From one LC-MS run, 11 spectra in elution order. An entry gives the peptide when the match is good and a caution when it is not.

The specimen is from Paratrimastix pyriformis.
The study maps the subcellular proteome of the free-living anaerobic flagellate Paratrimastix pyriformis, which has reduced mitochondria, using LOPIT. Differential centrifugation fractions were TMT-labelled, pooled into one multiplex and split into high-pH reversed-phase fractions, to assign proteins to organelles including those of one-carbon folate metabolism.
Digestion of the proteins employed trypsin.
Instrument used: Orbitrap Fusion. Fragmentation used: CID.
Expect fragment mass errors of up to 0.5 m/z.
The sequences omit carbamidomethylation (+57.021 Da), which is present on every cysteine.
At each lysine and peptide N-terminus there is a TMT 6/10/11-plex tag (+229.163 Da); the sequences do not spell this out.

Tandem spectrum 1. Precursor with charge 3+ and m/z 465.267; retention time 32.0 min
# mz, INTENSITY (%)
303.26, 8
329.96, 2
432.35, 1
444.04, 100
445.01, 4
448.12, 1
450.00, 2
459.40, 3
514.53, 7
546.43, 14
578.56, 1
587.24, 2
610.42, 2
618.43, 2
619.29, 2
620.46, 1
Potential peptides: {"KVM(+15.99)EEQR": "90%"}
Peak annotations:
ion	m/z
y2	303.26
precursor-H2O(3+)	459.40
b5(2+)	546.43
b6(2+)	610.42

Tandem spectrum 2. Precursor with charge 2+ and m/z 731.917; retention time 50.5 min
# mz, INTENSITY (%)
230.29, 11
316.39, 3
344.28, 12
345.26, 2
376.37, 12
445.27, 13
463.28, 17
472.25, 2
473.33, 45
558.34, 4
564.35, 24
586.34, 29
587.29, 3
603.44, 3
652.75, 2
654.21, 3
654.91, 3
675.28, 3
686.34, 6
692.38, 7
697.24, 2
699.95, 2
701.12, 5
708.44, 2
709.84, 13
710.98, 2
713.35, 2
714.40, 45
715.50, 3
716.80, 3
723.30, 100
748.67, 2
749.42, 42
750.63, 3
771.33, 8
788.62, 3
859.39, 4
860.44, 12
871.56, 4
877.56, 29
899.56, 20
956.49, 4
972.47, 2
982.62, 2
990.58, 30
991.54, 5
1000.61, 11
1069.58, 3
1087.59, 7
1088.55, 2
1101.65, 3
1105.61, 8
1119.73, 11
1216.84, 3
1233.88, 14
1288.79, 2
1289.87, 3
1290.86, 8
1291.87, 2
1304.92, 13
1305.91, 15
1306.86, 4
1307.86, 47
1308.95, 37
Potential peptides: {"NELQGQTSK": "99%"}
Peak annotations:
ion	m/z
a1	316.39
b1	344.28
y1	376.37
a2	445.27
y2	463.28
b2	473.33
a3	558.34
y3	564.35
b3	586.34
b3 M+1	587.29
a4	686.34
y4	692.38
b4	714.40
b4 M+1	715.50
precursor-H2O(2+)	723.30
y5	749.42
b5	771.33
y6-NH3	860.44
a6	871.56
y6	877.56
b6	899.56
b7-H2O	982.62
y7	990.58
y7 M+1	991.54
b7	1000.61
b8-H2O	1069.58
b8	1087.59
b8 M+1	1088.55
y8-H2O	1101.65
y8	1119.73

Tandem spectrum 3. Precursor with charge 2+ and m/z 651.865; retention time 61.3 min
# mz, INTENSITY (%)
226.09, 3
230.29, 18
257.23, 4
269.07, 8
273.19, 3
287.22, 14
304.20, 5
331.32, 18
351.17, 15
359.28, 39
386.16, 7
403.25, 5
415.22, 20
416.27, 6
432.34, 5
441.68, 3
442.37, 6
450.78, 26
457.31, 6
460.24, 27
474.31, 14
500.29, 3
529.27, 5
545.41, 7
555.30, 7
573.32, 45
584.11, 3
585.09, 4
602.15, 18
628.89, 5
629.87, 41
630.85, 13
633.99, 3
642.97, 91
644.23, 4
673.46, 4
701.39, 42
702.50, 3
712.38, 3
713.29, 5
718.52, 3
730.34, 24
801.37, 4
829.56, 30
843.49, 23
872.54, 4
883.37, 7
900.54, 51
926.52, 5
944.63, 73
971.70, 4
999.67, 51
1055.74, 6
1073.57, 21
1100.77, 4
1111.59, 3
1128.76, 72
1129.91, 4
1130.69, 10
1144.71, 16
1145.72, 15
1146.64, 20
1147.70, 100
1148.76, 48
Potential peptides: {"ETIQQAVER": "99%"}
Peak annotations:
ion	m/z
y2-NH3	287.22
y2	304.20
a1	331.32
b1	359.28
y3-NH3	386.16
y3	403.25
a2	432.34
b2-H2O	442.37
y4-NH3	457.31
b2	460.24
y4	474.31
a3	545.41
b3-H2O	555.30
b3	573.32
y5	602.15
precursor-H2O(2+)	642.97
a4	673.46
b4	701.39
b4 M+1	702.50
y6-H2O	712.38
y6-NH3	713.29
y6	730.34
b5	829.56
y7	843.49
a6	872.54
b6-NH3	883.37
b6	900.54
y8-H2O	926.52
y8	944.63
b7	999.67
b8-NH3	1111.59
b8	1128.76
b8 M+1	1129.91

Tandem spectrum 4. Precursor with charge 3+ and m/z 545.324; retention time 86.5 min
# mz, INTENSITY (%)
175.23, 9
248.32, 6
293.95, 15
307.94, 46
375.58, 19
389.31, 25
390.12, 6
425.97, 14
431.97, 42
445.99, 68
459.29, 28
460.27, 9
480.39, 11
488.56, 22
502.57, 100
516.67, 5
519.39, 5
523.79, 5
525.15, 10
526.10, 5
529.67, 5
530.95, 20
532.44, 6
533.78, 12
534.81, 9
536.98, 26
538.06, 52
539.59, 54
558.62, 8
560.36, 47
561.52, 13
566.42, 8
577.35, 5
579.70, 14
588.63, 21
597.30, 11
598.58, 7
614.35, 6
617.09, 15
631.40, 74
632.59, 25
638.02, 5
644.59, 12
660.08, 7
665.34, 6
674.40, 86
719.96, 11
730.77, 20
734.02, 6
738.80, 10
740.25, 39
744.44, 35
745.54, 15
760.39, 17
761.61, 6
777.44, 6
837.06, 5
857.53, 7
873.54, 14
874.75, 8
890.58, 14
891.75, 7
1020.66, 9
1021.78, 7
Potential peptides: {"RVEYLLATGNLR": "99%"}
Peak annotations:
ion	m/z
y1	175.23
b3(2+)	307.94
b4(2+)	389.31
b5(2+)	445.99
y4	459.29
y4 M+1	460.27
b6(2+)	502.57
b7(2+)	538.06
precursor-H2O(3+)	539.59
y5	560.36
y5 M+1	561.52
y10-H2O(2+)	566.42
b8(2+)	588.63
b3-NH3	597.30
b9(2+)	617.09
y6	631.40
y6 M+1	632.59
b11(2+)	730.77
y7	744.44
y7 M+1	745.54
b4-NH3	760.39
b4	777.44
y8	857.53
b5-NH3	873.54
b5	890.58
b5 M+1	891.75
y9	1020.66
y9 M+1	1021.78

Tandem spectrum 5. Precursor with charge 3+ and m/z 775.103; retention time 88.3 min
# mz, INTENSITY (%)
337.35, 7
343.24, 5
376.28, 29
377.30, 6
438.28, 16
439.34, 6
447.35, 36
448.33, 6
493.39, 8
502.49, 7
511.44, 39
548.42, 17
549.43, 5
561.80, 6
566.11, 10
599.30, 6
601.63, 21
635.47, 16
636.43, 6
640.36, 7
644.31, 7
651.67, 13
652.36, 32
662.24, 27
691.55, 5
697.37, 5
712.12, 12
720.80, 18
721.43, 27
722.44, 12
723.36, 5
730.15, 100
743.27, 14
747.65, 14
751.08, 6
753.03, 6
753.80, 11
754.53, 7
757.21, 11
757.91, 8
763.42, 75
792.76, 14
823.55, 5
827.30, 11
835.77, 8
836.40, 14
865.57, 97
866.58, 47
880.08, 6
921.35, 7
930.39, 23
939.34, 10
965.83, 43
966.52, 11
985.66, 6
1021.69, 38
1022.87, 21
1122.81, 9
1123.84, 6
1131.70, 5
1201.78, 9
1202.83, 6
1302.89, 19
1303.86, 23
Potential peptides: {"LPAEGPAPPAATPTTSSTAK": "99%"}
Peak annotations:
ion	m/z
b1	343.24
y1	376.28
y1 M+1	377.30
y2	447.35
y2 M+1	448.33
b3-H2O	493.39
b3	511.44
y3	548.42
y3 M+1	549.43
y9(2+)	561.80
b10(2+)	566.11
b11(2+)	601.63
y4	635.47
y4 M+1	636.43
b4	640.36
b12(2+)	652.36
b13-H2O(2+)	691.55
b5	697.37
y13(2+)	730.15
b14(2+)	751.08
b15-H2O(2+)	792.76
y6	823.55
b7	865.57
b7 M+1	866.58
b18(2+)	939.34
b19-H2O(2+)	965.83
y8	1021.69
y8 M+1	1022.87
y9	1122.81
y9 M+1	1123.84
b11	1201.78
b11 M+1	1202.83
b12	1302.89

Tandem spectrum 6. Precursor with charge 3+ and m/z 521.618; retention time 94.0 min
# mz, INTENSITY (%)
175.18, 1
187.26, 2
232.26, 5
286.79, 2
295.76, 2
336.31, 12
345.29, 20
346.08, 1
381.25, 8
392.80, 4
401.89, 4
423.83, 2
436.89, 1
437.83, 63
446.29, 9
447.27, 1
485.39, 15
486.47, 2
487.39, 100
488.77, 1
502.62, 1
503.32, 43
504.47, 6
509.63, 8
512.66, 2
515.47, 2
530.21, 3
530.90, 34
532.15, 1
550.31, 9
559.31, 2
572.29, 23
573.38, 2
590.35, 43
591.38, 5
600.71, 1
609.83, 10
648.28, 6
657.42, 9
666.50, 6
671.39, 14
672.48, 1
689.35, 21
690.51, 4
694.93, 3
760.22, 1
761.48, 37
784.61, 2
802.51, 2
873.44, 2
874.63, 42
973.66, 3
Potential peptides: {"CEELIVSGTIGR": "99%"}
Peak annotations:
ion	m/z
y2	232.26
y6-H2O(2+)	286.79
y7-H2O(2+)	336.31
y3	345.29
b4(2+)	381.25
y8-H2O(2+)	392.80
y8(2+)	401.89
b5(2+)	437.83
y4	446.29
y4 M+1	447.27
y5-H2O	485.39
y5-H2O M+1	486.47
b6(2+)	487.39
y5	503.32
y5 M+1	504.47
b7(2+)	530.90
b8-H2O(2+)	550.31
b8(2+)	559.31
y6-H2O	572.29
y6-H2O M+1	573.38
y6	590.35
y6 M+1	591.38
b9(2+)	609.83
b3	648.28
b10-H2O(2+)	657.42
b10(2+)	666.50
y7-H2O	671.39
y7-H2O M+1	672.48
y7	689.35
y7 M+1	690.51
b11(2+)	694.93
b4	761.48
y8	802.51
b5	874.63
b6	973.66

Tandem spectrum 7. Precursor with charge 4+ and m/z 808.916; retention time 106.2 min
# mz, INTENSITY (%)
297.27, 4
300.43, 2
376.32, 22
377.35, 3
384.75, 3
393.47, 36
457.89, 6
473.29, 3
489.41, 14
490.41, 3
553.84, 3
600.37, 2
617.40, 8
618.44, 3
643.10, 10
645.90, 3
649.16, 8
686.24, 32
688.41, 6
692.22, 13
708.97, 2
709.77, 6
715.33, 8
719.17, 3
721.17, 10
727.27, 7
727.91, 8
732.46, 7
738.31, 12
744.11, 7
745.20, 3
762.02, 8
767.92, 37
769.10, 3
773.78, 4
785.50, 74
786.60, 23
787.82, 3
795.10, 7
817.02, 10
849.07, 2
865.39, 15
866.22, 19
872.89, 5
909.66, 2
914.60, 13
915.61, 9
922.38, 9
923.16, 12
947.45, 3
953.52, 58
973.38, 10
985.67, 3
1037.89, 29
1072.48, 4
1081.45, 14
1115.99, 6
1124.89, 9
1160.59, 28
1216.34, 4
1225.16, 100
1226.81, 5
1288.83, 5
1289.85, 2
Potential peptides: {"GCIQFDRPSYYINTESSAEPAQLK": "99%"}
Peak annotations:
ion	m/z
y1	376.32
y1 M+1	377.35
y5(2+)	393.47
y6(2+)	457.89
y2	489.41
y2 M+1	490.41
b7(2+)	553.84
y3-NH3	600.37
y3	617.40
y3 M+1	618.44
b9(2+)	645.90
y18(3+)	762.02
y5	785.50
y5 M+1	786.60
b12(2+)	865.39
y6	914.60
y6 M+1	915.61
b13(2+) or a6	922.38
b14(2+)	973.38
y7	985.67
b15(2+)	1037.89
b16(2+)	1081.45
b17(2+)	1124.89
y10	1288.83
y10 M+1	1289.85

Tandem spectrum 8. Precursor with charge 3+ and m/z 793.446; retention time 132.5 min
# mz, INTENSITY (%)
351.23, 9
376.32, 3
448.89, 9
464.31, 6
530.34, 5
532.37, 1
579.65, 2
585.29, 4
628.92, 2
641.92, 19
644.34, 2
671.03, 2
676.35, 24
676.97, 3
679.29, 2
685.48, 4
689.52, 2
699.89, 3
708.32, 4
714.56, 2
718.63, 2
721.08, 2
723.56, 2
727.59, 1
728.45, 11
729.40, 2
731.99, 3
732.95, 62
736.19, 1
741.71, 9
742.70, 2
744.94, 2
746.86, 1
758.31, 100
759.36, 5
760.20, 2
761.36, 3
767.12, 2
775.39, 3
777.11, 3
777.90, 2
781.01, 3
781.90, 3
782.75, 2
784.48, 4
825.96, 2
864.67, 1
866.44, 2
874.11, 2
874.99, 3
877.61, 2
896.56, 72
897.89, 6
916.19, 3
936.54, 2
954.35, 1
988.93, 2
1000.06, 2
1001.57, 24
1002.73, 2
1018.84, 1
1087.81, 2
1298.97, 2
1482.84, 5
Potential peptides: {"M(+15.99)AEMPPVPALSLPAPTPGK": "65%", "MAEM(+15.99)PPVPALSLPAPTPGK": "25%"}
Peak annotations (best match):
ion	m/z
y1	376.32
y7(2+)	448.89
y3	530.34
b9(2+)	585.29
b10(2+)	641.92
b11-H2O(2+)	676.35
b11(2+)	685.48
b4	708.32
y5	728.45
y5 M+1	729.40
b12-H2O(2+)	732.95
b12(2+)	741.71
y7	896.56
b16-H2O(2+)	916.19
b7 or y18(2+)	1001.57
b12	1482.84

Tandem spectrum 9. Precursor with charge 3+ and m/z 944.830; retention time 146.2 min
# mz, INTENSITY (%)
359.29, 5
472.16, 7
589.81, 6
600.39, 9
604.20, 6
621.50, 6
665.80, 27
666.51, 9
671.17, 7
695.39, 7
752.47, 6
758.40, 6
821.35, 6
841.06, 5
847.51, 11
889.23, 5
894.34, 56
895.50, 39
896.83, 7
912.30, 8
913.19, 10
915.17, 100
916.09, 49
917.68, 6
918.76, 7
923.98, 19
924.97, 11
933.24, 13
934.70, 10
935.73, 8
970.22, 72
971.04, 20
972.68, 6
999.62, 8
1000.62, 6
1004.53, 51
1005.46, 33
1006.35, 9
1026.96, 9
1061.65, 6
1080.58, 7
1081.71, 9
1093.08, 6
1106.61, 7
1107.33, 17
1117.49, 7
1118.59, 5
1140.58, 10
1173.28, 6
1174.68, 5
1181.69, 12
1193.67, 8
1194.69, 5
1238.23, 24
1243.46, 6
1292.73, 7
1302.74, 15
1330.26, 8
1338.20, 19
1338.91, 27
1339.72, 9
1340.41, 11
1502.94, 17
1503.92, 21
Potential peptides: {"ELQASMDLGRPIVLADLCPWYR": "99%"}
Peak annotations:
ion	m/z
b1	359.29
b2	472.16
b3	600.39
y4	621.50
b10(2+)	665.80
b5	758.40
y6	894.34
y6 M+1	895.50
y15(2+)	915.17
b16(2+)	970.22
y16(2+)	972.68
b7	1004.53
b7 M+1	1005.46
b17(2+)	1026.96
y8	1080.58
y18(2+)	1081.71
b18(2+)	1106.61
b9	1174.68
y9	1193.67
y9 M+1	1194.69
y10	1292.73
a10	1302.74
y12	1502.94

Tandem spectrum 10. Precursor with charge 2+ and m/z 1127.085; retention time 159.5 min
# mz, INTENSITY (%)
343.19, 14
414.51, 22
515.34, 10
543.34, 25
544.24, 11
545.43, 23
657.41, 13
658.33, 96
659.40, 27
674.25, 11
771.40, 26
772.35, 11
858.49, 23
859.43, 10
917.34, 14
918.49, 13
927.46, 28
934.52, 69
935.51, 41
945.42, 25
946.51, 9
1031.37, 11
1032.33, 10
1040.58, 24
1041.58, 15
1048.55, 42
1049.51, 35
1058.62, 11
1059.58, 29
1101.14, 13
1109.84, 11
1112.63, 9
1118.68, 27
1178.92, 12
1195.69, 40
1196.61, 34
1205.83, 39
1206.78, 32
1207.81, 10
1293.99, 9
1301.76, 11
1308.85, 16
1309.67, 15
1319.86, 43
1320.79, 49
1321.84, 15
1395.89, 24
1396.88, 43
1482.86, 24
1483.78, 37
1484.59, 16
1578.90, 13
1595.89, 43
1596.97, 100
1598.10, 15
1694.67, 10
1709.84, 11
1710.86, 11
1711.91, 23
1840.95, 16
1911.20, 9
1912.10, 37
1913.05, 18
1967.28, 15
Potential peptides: {"IAEDLSSLFNPYEQELR": "99%"}
Peak annotations:
ion	m/z
b1	343.19
b2	414.51
a3	515.34
b3	543.34
b3 M+1	544.24
y4	545.43
y5-NH3	657.41
b4	658.33
b4 M+1	659.40
y5	674.25
b5	771.40
b5 M+1	772.35
b6	858.49
b6 M+1	859.43
b7-H2O	927.46
y7	934.52
y7 M+1	935.51
b7	945.42
b7 M+1	946.51
b8-H2O	1040.58
b8-H2O M+1	1041.58
y8	1048.55
y8 M+1	1049.51
b8	1058.62
y9	1195.69
y9 M+1	1196.61
b9	1205.83
b9 M+1	1206.78
b10-H2O	1301.76
y10	1308.85
y10 M+1	1309.67
b10	1319.86
y11	1395.89
y12	1482.86
y13-NH3	1578.90
y13	1595.89
y16	1911.20

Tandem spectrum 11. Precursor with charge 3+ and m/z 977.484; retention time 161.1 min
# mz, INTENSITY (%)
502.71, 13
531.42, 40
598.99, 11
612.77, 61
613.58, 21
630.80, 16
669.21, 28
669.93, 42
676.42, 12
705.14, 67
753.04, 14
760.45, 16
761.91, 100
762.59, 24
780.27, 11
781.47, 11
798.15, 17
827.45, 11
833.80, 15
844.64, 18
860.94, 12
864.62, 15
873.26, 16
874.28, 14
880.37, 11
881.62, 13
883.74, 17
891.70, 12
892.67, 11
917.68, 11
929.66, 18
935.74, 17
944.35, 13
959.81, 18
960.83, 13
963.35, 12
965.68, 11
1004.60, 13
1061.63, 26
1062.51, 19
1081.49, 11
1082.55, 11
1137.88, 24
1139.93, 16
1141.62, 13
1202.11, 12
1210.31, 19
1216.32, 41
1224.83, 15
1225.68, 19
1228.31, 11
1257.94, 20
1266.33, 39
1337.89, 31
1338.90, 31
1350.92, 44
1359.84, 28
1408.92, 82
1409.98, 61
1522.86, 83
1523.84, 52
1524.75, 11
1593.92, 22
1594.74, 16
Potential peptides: {"AFLDSQLGYLAPQSEWNECLFGR": "90%"}
Peak annotations:
ion	m/z
b8(2+)	531.42
b4	676.42
b11(2+)	705.14
y12(2+)	761.91
y6	781.47
b6	891.70
y15(2+)	935.74
b7	1004.60
b8	1061.63
b8 M+1	1062.51
y8	1081.49
b9	1224.83
b10	1337.89
b10 M+1	1338.90
b11	1408.92
b11 M+1	1409.98
y12	1522.86
y12 M+1	1523.84
y13	1593.92
y13 M+1	1594.74